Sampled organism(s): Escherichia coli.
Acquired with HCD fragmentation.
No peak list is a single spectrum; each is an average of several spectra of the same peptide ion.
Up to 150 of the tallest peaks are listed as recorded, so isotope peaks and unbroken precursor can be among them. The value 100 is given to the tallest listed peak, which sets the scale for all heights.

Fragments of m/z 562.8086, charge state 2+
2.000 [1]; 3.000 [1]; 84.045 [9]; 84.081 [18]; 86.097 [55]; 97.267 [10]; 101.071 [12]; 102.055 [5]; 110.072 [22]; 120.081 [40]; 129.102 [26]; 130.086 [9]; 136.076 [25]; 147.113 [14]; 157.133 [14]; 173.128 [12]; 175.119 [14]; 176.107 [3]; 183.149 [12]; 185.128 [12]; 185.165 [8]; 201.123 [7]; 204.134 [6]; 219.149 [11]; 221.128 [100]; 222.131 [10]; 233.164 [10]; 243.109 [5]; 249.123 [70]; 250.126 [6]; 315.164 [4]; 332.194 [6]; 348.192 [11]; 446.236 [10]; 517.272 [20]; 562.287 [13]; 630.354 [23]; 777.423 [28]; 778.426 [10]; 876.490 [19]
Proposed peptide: TFVFLANQGK
Confidence in the match: near certain
Mods: none
Elemental formula: C53H81N13O14
Backbone bonds with an ion: 8 of 9
Protein's organism: Escherichia coli
Residues the ladder does not order: T1-F2
Peak assignments: 84.045 [Imm-Q-NH3] | 84.081 [Imm-K-NH3] | 86.097 [Imm-L/I] | 101.071 [Imm-Q] | 120.081 [Imm-F] | 129.102 [y1-H2O] | 130.086 [y1-NH3] | 147.113 [y1] | 157.133 [int LA-CO] | 185.128 [int LA] | 204.134 [y2] | 221.128 [a2] | 222.131 [a2 13C] | 243.109 [int NQ] | 249.123 [b2] | 250.126 [b2 13C] | 315.164 [y3-NH3] | 332.194 [y3] | 348.192 [b3] | 446.236 [y4] | 517.272 [y5] | 630.354 [y6] | 777.423 [y7] | 778.426 [y7 13C] | 876.490 [y8]